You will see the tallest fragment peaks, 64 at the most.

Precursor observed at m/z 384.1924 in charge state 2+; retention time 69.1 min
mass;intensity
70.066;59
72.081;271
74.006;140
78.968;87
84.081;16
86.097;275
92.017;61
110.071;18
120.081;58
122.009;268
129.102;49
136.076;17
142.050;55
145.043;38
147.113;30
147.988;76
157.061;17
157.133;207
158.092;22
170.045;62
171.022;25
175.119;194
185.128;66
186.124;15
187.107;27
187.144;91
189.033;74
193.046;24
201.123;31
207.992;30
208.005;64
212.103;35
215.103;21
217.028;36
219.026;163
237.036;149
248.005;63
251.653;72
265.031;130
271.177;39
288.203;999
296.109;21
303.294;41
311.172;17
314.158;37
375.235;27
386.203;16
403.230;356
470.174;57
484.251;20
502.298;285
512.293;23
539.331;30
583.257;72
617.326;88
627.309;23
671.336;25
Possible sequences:
  ALLSSC[Methylthio]K (confidence 90%)
Formula: C31H58N8O10S2
Intensity explained: 15%
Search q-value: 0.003
Protein's organism: Mus musculus
Precursor neutral mass: 766.370 Da
Residues the ladder does not order: A1-L2
Peak annotations:
147.113	y1
296.109	y2
470.174	y4
583.257	y5
185.128	b2
129.102	y1-H2O
157.133	a2
84.081	imm. K-NH3
86.097	imm. L/I

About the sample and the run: The analysed material came from Mus musculus. Recorded for this sample: strain: TSGFP trophoblast stem cell line; material: trophoblast stem cells; genotype: Tbl1x-3xFlag overexpression; treatment: PD0325901; dose: 3 µM; extract: anti-FLAG co-immunoprecipitation of nuclear extract, on-bead digest; method: Q Exactive HF. Digestion enzyme: trypsin. MS2 fragmentation method: HCD.